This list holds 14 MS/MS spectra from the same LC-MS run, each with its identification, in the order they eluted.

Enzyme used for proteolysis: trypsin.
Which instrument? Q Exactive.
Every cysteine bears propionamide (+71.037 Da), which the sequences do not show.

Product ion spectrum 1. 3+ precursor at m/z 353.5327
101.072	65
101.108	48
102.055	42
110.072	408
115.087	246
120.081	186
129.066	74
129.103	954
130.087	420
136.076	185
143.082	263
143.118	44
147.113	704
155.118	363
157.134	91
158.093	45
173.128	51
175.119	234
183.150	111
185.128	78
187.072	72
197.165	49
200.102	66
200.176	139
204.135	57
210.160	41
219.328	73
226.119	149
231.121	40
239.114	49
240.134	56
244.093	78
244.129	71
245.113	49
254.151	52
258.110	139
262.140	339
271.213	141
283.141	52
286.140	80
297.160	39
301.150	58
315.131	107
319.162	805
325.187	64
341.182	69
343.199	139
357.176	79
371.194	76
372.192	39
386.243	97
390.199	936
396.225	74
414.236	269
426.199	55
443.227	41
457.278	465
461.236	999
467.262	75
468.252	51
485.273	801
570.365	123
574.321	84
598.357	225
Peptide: KVDAAIAAGDK (99%)
Mods: none
Matched intensity: 79%
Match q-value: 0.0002
Assigned peaks:
internal-AG-CO: 101.072
a1: 101.108
internal-AA-CO: 115.087
internal-AG: 129.066
y1-H2O: 129.103
y1-NH3: 130.087
internal-AA: 143.082
y1: 147.113
internal-AI-CO: 157.134
internal-AI: 185.128
internal-DA: 187.072
internal-AAG: 200.102
a2: 200.176
b2-H2O: 210.160
y5 2+: 231.121
internal-AGD: 244.093
y2-H2O: 244.129
y2-NH3: 245.113
internal-DAA: 258.110
y2: 262.140
internal-VDA: 286.140
y3-H2O: 301.150
internal-AAGD: 315.131
y3: 319.162
b3-H2O: 325.187
b3: 343.199
internal-VDAA: 357.176
internal-DAAI: 371.194
y4-H2O: 372.192
a4: 386.243
y4: 390.199
b4-H2O: 396.225
b4: 414.236
y5-H2O: 443.227
a5: 457.278
y5: 461.236
b5-H2O: 467.262
b5: 485.273
a6: 570.365
y6: 574.321
b6: 598.357

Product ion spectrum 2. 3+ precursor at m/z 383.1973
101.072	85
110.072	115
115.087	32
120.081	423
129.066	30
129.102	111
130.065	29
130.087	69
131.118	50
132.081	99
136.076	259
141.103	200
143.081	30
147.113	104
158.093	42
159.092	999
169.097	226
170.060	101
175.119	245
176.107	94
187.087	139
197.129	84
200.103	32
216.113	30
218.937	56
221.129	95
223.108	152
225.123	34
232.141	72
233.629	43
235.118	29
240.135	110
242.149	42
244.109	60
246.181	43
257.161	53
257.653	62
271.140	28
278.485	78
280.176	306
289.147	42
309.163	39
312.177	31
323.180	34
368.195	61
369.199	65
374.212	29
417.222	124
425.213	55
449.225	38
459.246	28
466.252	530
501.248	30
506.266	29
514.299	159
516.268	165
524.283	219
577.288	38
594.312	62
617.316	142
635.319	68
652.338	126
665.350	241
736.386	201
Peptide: AGWPAAQPHGR (99%)
Mods: none
Matched intensity: 44%
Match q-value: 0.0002
Assigned peaks:
a2: 101.072
Imm-H: 110.072
b2: 129.066
y1-NH3: 158.093
Imm-W: 159.092
y1: 175.119
y2: 232.141
y4 2+: 233.629
internal-PAA: 240.135
internal-AAQ: 271.140
y8 3+: 278.485
y5-NH3 2+: 289.147
internal-PAAQ: 368.195
y3: 369.199
y8 2+: 417.222
y4-NH3: 449.225
y4: 466.252
y5-NH3: 577.288
y5: 594.312
y6: 665.350
y7: 736.386

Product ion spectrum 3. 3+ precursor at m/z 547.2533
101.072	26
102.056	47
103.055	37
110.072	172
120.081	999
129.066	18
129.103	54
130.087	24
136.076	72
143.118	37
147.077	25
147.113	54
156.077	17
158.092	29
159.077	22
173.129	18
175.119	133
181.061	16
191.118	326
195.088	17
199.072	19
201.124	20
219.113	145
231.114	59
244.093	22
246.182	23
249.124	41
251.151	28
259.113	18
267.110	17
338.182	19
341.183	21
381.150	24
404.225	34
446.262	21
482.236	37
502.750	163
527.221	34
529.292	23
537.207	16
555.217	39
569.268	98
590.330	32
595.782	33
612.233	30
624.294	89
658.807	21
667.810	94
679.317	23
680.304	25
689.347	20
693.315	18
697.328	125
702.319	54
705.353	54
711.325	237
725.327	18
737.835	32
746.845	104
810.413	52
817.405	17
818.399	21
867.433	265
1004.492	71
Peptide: FASSGGEHGIQSGSYR (99%)
Mods: none
Matched intensity: 80%
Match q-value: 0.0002
Assigned peaks:
Imm-Q: 101.072
Imm-E: 102.056
Imm-H: 110.072
Imm-F: 120.081
Imm-Y: 136.076
y1-NH3: 158.092
internal-AS: 159.077
y1: 175.119
a2: 191.118
internal-HG: 195.088
b2: 219.113
internal-GGE: 244.093
internal-EH: 267.110
y2: 338.182
internal-GGEH: 381.150
y4: 482.236
y9 2+: 502.750
y5: 569.268
y11 2+: 595.782
y12 2+: 624.294
y13-H2O 2+: 658.807
y13 2+: 667.810
y6-H2O: 679.317
y6-NH3: 680.304
y6: 697.328
y14-H2O 2+: 702.319
y14 2+: 711.325
y15-H2O 2+: 737.835
y15 2+: 746.845
y7: 810.413
y8: 867.433
y9: 1004.492

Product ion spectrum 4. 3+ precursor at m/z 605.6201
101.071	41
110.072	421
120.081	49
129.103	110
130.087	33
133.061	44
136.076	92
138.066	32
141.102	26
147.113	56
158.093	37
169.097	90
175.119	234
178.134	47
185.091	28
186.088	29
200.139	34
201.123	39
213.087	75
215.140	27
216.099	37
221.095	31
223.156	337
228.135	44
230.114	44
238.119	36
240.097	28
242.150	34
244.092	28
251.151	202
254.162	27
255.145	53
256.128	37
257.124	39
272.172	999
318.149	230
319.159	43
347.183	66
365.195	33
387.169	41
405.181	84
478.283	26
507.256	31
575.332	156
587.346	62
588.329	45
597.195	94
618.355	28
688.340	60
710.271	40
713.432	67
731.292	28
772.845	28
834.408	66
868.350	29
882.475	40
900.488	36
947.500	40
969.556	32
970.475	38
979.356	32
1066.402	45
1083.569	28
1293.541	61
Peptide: HINLSGPDLHDDNDPR (99%)
Mods: none
Matched intensity: 55%
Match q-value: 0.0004
Assigned peaks:
Imm-H: 110.072
y1-NH3: 158.093
y1: 175.119
internal-PD-CO: 185.091
internal-IN-CO: 200.139
internal-LS: 201.123
internal-PD: 213.087
a2: 223.156
internal-IN: 228.135
b2: 251.151
y2-H2O: 254.162
y2-NH3: 255.145
y2: 272.172
b3-H2O: 347.183
b3: 365.195
b4: 478.283
y6: 731.292
b8: 834.408
y7: 868.350
b9: 947.500

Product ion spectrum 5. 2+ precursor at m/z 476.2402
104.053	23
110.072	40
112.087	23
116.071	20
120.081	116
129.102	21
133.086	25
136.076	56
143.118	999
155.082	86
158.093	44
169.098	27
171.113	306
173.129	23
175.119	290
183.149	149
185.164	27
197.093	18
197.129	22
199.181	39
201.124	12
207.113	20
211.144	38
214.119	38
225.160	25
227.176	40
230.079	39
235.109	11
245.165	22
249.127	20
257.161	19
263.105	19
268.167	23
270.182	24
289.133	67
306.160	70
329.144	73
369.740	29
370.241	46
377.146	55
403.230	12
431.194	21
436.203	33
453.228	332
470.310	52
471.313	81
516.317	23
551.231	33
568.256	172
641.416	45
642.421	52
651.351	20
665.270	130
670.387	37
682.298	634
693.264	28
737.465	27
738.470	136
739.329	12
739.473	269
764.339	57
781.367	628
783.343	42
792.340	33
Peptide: GIVNDFMR (99%)
Mods: none
Matched intensity: 71%
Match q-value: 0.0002
Assigned peaks:
Imm-M: 104.053
Imm-R-NH3: 112.087
Imm-F: 120.081
a2: 143.118
y1-NH3: 158.093
b2: 171.113
y1: 175.119
internal-VN: 214.119
internal-ND: 230.079
internal-DF-CO: 235.109
internal-DF: 263.105
b3: 270.182
y2-NH3: 289.133
y2: 306.160
internal-VND: 329.144
internal-NDF: 377.146
y3-NH3: 436.203
y3: 453.228
y4-NH3: 551.231
y4: 568.256
y5-NH3: 665.270
y5: 682.298
y6-NH3: 764.339
y6: 781.367

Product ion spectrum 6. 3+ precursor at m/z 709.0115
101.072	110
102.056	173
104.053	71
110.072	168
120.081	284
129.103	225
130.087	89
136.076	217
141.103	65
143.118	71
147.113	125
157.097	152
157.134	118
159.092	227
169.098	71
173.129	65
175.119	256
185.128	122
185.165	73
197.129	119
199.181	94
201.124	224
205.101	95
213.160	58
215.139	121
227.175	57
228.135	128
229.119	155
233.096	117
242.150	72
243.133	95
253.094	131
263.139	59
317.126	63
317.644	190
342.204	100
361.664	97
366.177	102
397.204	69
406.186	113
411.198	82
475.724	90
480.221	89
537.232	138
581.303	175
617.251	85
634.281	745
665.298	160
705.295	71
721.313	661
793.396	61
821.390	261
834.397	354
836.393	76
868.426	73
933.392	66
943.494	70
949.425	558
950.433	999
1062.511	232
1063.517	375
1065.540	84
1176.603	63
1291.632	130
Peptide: DHLNGQGVEIIDISPMGCR (99%)
Mods: only the fixed ones
Matched intensity: 74%
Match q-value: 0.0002
Assigned peaks:
Imm-Q: 101.072
Imm-E: 102.056
Imm-M: 104.053
Imm-H: 110.072
internal-GV-CO: 129.103
internal-GV: 157.097
internal-IS-CO: 173.129
y1: 175.119
internal-II-CO: 199.181
internal-IS: 201.124
internal-EI-CO: 215.139
internal-II: 227.175
internal-LN: 228.135
internal-VE: 229.119
internal-EI: 243.133
b2: 253.094
y5 2+: 317.644
internal-VEI: 342.204
b7 2+: 361.664
b3: 366.177
y3: 406.186
b8 2+: 411.198
b9 2+: 475.724
b4: 480.221
y5-NH3: 617.251
y5: 634.281
b6: 665.298
b7-NH3: 705.295
y6: 721.313
a8: 793.396
b8: 821.390
y7: 834.397
y8: 949.425
b9: 950.433
y9: 1062.511
b10: 1063.517
b11: 1176.603
b12: 1291.632

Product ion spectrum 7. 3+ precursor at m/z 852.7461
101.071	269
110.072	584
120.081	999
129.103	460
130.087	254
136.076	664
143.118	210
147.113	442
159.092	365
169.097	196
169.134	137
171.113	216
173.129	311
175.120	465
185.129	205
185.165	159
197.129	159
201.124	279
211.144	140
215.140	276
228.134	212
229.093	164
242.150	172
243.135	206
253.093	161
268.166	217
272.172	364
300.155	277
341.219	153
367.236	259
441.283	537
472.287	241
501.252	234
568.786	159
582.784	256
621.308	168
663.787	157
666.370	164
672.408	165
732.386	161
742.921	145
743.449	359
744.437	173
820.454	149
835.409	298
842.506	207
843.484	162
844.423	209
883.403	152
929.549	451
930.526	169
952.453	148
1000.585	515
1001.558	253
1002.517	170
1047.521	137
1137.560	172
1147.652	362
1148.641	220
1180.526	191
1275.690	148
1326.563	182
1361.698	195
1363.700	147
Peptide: LEGAWHGLHYLVNNSETDEMLK (90%)
Mods: none
Matched intensity: 26%
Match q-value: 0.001
Assigned peaks:
Imm-H: 110.072
y1-H2O: 129.103
y1-NH3: 130.087
Imm-Y: 136.076
y1: 147.113
Imm-W: 159.092
a2: 215.140
b2: 243.135
b3: 300.155
b9 2+: 501.252
b10 2+: 582.784
b17-H2O 2+: 952.453
y10: 1180.526

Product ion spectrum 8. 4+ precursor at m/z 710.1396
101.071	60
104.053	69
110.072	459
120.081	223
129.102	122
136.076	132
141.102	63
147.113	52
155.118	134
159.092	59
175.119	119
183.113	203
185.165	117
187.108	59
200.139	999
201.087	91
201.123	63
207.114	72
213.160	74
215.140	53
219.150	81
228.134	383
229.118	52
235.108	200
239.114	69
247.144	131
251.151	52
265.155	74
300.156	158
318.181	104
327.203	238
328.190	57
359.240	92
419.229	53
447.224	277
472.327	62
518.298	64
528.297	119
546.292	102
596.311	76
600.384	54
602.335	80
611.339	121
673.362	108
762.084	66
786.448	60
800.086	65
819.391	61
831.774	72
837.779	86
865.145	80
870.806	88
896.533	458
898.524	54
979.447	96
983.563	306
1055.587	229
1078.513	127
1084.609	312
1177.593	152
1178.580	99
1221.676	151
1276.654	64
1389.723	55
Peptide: NLVLDVDHNDAVVVIHTSPGAAQLIAR (90%)
Mods: none
Matched intensity: 53%
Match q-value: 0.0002
Assigned peaks:
Imm-Q: 101.071
Imm-H: 110.072
y1: 175.119
internal-LV-CO: 185.165
a2: 200.139
internal-LD-CO: 201.123
internal-LV: 213.160
b2: 228.134
internal-LD: 229.118
internal-HT: 239.114
internal-IH: 251.151
b3: 327.203
internal-VLD: 328.190
y3: 359.240
y4: 472.327
y5: 600.384
y12-H2O 2+: 602.335
y12 2+: 611.339
y23 3+: 800.086
y24 3+: 837.779
y25 3+: 870.806
y9: 896.533
y10: 983.563
y11: 1084.609
y12: 1221.676

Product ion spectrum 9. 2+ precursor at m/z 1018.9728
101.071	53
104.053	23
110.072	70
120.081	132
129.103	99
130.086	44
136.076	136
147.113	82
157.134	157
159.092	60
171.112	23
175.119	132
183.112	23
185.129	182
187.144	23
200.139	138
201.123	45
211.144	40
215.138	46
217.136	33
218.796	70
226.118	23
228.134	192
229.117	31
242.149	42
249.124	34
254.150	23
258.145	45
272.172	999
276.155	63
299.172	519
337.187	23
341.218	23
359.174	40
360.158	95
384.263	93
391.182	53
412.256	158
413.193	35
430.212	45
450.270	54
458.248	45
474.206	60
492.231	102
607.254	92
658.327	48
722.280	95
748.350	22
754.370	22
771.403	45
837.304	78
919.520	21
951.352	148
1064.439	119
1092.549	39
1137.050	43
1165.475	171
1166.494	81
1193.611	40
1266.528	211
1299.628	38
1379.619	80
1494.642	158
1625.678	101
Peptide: ALNLMDLTTLNDDDTDEK (99%)
Mods: none
Matched intensity: 60%
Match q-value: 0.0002
Assigned peaks:
Imm-M: 104.053
y1-H2O: 129.103
y1-NH3: 130.086
y1: 147.113
a2: 157.134
b2: 185.129
internal-LT-CO: 187.144
internal-LN-CO: 200.139
internal-DL-CO: 201.123
internal-LT: 215.138
internal-LN: 228.134
internal-DL: 229.117
y2-H2O: 258.145
y2: 276.155
b3: 299.172
internal-LNL: 341.218
internal-NLM: 359.174
internal-LMD: 360.158
a4: 384.263
y3: 391.182
b4: 412.256
y4: 492.231
y5: 607.254
b6: 658.327
y6: 722.280
b7-NH3: 754.370
b7: 771.403
y7: 837.304
y8: 951.352
y9: 1064.439
y10: 1165.475
y11: 1266.528
y12: 1379.619
y13: 1494.642
y14: 1625.678

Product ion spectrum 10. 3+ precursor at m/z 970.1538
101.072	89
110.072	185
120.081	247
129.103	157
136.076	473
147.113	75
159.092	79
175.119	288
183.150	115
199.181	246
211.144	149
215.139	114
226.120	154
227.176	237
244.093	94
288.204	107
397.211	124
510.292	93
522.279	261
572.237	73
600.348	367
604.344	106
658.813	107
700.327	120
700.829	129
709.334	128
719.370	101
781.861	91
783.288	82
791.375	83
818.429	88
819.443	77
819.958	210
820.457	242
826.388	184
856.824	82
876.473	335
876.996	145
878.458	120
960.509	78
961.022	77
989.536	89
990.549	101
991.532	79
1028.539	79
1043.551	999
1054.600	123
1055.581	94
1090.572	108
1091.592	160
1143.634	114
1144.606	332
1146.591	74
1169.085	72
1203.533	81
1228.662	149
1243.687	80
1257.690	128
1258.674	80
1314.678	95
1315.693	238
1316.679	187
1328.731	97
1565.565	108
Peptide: DKTDTHSAFAELTYALTPQVDVTAASR (90%)
Mods: none
Matched intensity: 45%
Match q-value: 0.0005
Assigned peaks:
Imm-Q: 101.072
Imm-H: 110.072
Imm-F: 120.081
Imm-Y: 136.076
y1: 175.119
internal-LT: 215.139
b2-H2O: 226.120
y10 2+: 522.279
y6: 604.344
b12 2+: 658.813
b13-H2O 2+: 700.327
b13-NH3 2+: 700.829
b13 2+: 709.334
y7: 719.370
b14-H2O 2+: 781.861
y8: 818.429
b15 2+: 826.388
y10: 1043.551
y11: 1144.606
b11: 1203.533
y12: 1257.690
y13: 1328.731

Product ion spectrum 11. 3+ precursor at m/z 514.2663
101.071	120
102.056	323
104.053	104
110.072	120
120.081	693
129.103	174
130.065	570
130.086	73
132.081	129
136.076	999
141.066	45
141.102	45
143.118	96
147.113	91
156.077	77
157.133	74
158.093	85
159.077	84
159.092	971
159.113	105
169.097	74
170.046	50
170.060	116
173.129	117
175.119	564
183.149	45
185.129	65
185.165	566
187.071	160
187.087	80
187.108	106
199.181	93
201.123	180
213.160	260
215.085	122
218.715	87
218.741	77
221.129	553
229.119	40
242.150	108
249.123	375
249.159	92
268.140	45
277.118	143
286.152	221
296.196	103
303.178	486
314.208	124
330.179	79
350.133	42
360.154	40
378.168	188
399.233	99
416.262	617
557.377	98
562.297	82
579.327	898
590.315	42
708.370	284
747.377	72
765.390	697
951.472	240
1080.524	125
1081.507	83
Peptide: IVTFEWGEYLQR (99%)
Mods: none
Matched intensity: 77%
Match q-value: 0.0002
Assigned peaks:
Imm-Q: 101.071
Imm-E: 102.056
Imm-F: 120.081
Imm-Y: 136.076
y1-NH3: 158.093
internal-GE-CO: 159.077
Imm-W: 159.092
internal-VT-CO: 173.129
y1: 175.119
a2: 185.165
internal-GE: 187.071
internal-VT: 201.123
b2: 213.160
internal-TF-CO: 221.129
internal-LQ: 242.150
internal-TF: 249.123
internal-FE: 277.118
y2-NH3: 286.152
b3-H2O: 296.196
y2: 303.178
b3: 314.208
internal-GEY: 350.133
internal-TFE-H2O: 360.154
internal-TFE: 378.168
y3-NH3: 399.233
y3: 416.262
y4-NH3: 562.297
y4: 579.327
b5: 590.315
y5: 708.370
y6-H2O: 747.377
y6: 765.390
y7: 951.472

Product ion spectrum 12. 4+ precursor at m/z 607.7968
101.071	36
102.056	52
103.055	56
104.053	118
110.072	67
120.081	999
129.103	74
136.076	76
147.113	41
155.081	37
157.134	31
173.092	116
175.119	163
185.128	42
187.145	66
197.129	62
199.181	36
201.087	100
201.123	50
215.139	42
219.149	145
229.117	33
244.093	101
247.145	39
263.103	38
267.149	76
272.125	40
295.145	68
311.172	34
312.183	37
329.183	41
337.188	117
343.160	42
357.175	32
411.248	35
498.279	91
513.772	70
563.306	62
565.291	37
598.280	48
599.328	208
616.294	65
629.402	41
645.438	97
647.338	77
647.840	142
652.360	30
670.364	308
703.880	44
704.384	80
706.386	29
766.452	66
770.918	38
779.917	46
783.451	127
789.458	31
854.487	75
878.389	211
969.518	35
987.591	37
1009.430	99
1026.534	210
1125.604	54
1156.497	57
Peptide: KAEEGTFDMFFVGDALATSVHR (99%)
Mods: none
Matched intensity: 74%
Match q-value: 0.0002
Assigned peaks:
Imm-E: 102.056
Imm-M: 104.053
Imm-H: 110.072
Imm-F: 120.081
internal-AT-H2O: 155.081
internal-AL-CO: 157.134
internal-AT: 173.092
y1: 175.119
internal-AL: 185.128
internal-AE: 201.087
internal-FV-CO: 219.149
internal-GDA: 244.093
internal-FV: 247.145
internal-FD: 263.103
internal-FF-CO: 267.149
internal-VGD: 272.125
internal-FF: 295.145
b3-H2O: 311.172
b3: 329.183
internal-VGDA: 343.160
internal-GDAL: 357.175
y3: 411.248
y4: 498.279
y10 2+: 513.772
y11 2+: 563.306
b6-H2O: 598.280
y5: 599.328
b6: 616.294
y6-H2O: 652.360
y6: 670.364
y7: 783.451
y8: 854.487
b8: 878.389
y9: 969.518
b9: 1009.430
y10: 1026.534
y11: 1125.604
b10: 1156.497

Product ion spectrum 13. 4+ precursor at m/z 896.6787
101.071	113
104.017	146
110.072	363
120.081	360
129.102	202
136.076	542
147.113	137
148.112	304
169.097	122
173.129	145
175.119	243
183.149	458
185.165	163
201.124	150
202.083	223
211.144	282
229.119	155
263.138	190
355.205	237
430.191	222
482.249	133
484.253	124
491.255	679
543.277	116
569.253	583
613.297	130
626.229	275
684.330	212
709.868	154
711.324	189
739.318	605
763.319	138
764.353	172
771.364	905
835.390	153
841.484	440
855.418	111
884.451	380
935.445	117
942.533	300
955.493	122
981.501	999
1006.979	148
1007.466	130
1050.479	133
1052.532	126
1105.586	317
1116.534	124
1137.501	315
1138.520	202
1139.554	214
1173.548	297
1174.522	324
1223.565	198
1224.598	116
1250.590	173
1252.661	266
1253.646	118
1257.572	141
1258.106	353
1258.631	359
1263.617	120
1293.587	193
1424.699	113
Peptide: CQDAHLPVSDIYAEYVHFADVSAPLSAEEHAK (99%)
Mods: only the fixed ones
Matched intensity: 64%
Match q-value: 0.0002
Assigned peaks:
Imm-Q: 101.071
Imm-H: 110.072
Imm-F: 120.081
y1-H2O: 129.102
Imm-Y: 136.076
y1: 147.113
internal-AP: 169.097
internal-LP-CO: 183.149
y2-NH3: 201.124
internal-LP: 211.144
internal-DI: 229.119
internal-YV: 263.138
y3: 355.205
y9-H2O 2+: 482.249
y4: 484.253
y9 2+: 491.255
b10 2+: 569.253
y5: 613.297
b5: 626.229
y6: 684.330
a6: 711.324
b6: 739.318
y7: 771.364
y8: 884.451
b8: 935.445
y9: 981.501
b17 2+: 1006.979
y10: 1052.532
b10: 1137.501
y11: 1139.554
b20 2+: 1173.548
b11: 1250.590
b22-H2O 2+: 1257.572
b23-NH3 2+: 1293.587
y14: 1424.699

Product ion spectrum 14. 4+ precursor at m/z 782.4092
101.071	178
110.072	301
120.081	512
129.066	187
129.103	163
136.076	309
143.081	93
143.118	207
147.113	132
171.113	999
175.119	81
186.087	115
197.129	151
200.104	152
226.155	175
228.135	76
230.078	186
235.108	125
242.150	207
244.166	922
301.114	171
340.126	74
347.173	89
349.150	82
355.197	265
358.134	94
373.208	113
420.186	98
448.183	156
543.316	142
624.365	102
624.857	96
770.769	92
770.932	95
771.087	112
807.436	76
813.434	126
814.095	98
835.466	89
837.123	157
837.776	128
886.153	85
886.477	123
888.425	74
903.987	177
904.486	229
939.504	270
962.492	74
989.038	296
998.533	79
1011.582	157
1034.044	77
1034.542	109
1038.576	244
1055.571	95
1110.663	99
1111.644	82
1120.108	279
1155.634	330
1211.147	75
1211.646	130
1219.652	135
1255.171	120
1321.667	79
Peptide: LGAGGDFAQAYVVAHEVGHHVQNLLGIEPK (99%)
Mods: none
Matched intensity: 81%
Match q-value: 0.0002
Assigned peaks:
Imm-Q: 101.071
Imm-H: 110.072
Imm-F: 120.081
internal-GA: 129.066
y1-H2O: 129.103
Imm-Y: 136.076
a2: 143.118
y1: 147.113
b2: 171.113
internal-GAG: 186.087
internal-AQ: 200.104
y2-H2O: 226.155
internal-VQ: 228.135
internal-GGD: 230.078
internal-AY: 235.108
b3: 242.150
y2: 244.166
internal-AGGD: 301.114
internal-FAQ: 347.173
y3-H2O: 355.197
y3: 373.208
y5: 543.316
y11 2+: 624.365
y14 2+: 770.932
y22 3+: 813.434
y15 2+: 835.466
y23 3+: 837.123
y24 3+: 886.153
b10: 888.425
y16 2+: 903.987
y16 2+ M+1: 904.486
y17 2+: 939.504
y27 3+: 962.492
y18 2+: 989.038
y9: 1011.582
y19 2+: 1038.576
y10: 1110.663
y20 2+: 1120.108
y21 2+: 1155.634
y22-NH3 2+: 1211.147
y22-NH3 2+ M+1: 1211.646
y22 2+: 1219.652
y23 2+: 1255.171